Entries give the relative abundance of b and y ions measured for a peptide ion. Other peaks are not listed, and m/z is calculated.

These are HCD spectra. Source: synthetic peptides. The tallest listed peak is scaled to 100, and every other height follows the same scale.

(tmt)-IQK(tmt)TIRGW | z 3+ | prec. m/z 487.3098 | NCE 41
205.0972 26 y1
262.1186 22 y2
343.2543 56 b1
414.7890 77 b3(2+)
418.2197 15 y3
465.3128 100 b4(2+)
471.3128 37 b2
495.3083 14 y6(2+)
521.8549 51 b5(2+)
531.3038 16 y4
632.3515 29 y5
989.6094 8 y6
1117.6680 11 y7

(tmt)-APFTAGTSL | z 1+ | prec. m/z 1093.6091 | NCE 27
301.2073 71 b1
398.2601 5 b2
448.2402 4 y5
545.3285 31 b3
549.2878 7 y6
646.3762 44 b4
696.3563 1 y7
717.4133 56 b5
774.4348 26 b6
793.4091 100 y8
875.4824 43 b7
962.5145 27 b8

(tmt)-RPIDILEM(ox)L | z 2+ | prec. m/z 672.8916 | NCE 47
132.1019 3 y1
279.1373 2 y2
356.2212 100 b4(2+)
386.2713 11 b1
412.7632 11 b5(2+)
469.3052 9 b6(2+)
533.8265 6 b7(2+)
596.4081 2 b3
711.4351 27 b4
824.5192 5 b5
937.6032 2 b6
1066.6458 1 b7

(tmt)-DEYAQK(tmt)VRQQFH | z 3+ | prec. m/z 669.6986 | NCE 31
156.0768 100 y1
303.1452 8 y2
345.1971 22 b1
474.2397 8 b2
597.3320 12 b6(2+)
637.3031 8 b3
646.8661 8 b7(2+)
715.3634 5 y5
724.9167 5 b8(2+)
767.4280 10 y10(2+)
788.9460 5 b9(2+)
814.4318 5 y6
831.9493 15 y11(2+)
852.9753 12 b10(2+)
926.5095 62 b11(2+)

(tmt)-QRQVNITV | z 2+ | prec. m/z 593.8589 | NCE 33
118.0863 5 y1
219.1339 37 y2
332.2180 2 y3
358.2288 3 b1
371.2321 7 b4(2+)
428.2535 78 b5(2+)
446.2609 1 y4
484.7956 70 b6(2+)
514.3299 5 b2
535.3194 100 b7(2+)
545.3293 1 y5
642.3885 1 b3
741.4569 5 b4
855.4998 13 b5
968.5839 10 b6

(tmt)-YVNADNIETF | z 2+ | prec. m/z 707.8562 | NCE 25
166.0863 31 y1
267.1339 80 y2
393.2336 4 b1
396.1765 9 y3
492.3019 10 b2
509.2606 1 y4
606.3448 11 b3
677.3820 17 b4
792.4089 26 b5
906.4518 100 b6
1019.5359 65 b7
1148.5785 62 b8

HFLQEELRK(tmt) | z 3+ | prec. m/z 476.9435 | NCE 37
285.1346 35 b2
323.2341 25 y3(2+)
376.2757 29 y1
387.7554 8 y4(2+)
398.2187 2 b3
449.2269 40 b7(2+)
452.2767 2 y5(2+)
516.3060 13 y6(2+)
526.2772 2 b4
572.8480 78 y7(2+)
646.3822 100 y8(2+)
784.3624 2 b6
903.5461 2 y5

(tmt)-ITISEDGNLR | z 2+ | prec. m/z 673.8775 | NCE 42
175.1190 52 y1
288.2030 8 y2
343.2543 31 b1
402.2459 2 y3
444.3019 35 b2
459.2674 100 y4
557.3860 21 b3
574.2944 14 y5
644.4180 14 b4
703.3369 3 y6
773.4606 7 b5
790.3690 8 y7
888.4876 14 b6
903.4531 6 y8
945.5090 10 b7
1004.5007 19 y9
1059.5520 8 b8

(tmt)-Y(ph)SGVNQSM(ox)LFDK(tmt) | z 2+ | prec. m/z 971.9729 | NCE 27
376.2757 100 y1
473.1999 19 b1
491.3027 16 y2
560.2319 9 b2
617.2534 4 b3
638.3711 15 y3
716.3218 17 b4
751.4551 10 y4
830.3647 13 b5
898.4905 5 y5
958.4233 17 b6
985.5226 11 y6
1045.4553 3 b7
1227.6241 10 y8
1305.5748 4 b9
1383.7140 3 y10
1452.6432 6 b10
1470.7460 5 y11
1567.6702 27 b11

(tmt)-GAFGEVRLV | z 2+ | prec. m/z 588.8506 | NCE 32
118.0863 2 y1
231.1703 14 y2
287.1917 8 b1
358.2288 13 b2
387.2714 8 y3
473.7690 65 b7(2+)
486.3398 95 y4
505.2972 13 b3
530.3110 16 b8(2+)
562.3187 11 b4
672.4039 5 y6
691.3613 100 b5
790.4297 11 b6
819.4723 7 y7
890.5094 4 y8

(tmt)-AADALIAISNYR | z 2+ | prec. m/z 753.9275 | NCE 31
175.1190 21 y1
301.2073 33 b1
338.1823 7 y2
372.2444 19 b2
487.2714 100 b3
539.2573 14 y4
558.3085 23 b4
652.3413 7 y5
671.3926 47 b5
723.3784 28 y6
784.4766 42 b6
836.4625 23 y7
855.5137 44 b7
949.5466 12 y8
968.5978 21 b8
1020.5837 95 y9
1055.6299 7 b9
1135.6106 21 y10
1169.6727 2 b10
1206.6477 35 y11
1332.7361 12 b11

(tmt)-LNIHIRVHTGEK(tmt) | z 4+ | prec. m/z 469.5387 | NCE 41
253.1628 10 y2(2+)
326.2133 4 b6(3+)
343.2543 35 b1
354.2237 19 b4(2+)
376.2757 65 y1
400.7268 2 y5(2+)
404.9224 4 b8(3+)
410.7657 3 b5(2+)
435.9245 2 y9(3+)
457.2972 100 b2
457.6121 2 b10(3+)
488.8163 38 b6(2+)
500.6263 2 b11(3+)
505.3183 30 y2
528.3116 9 y7(2+)
538.3505 9 b7(2+)
562.3398 68 y3
570.3813 47 b3
584.8536 21 y8(2+)
606.8800 10 b8(2+)
653.3831 15 y9(2+)
663.3875 22 y4
707.4402 13 b4
709.9251 2 y10(2+)
750.4359 4 b11(2+)
800.4464 5 y5
820.5242 5 b5
899.5148 3 y6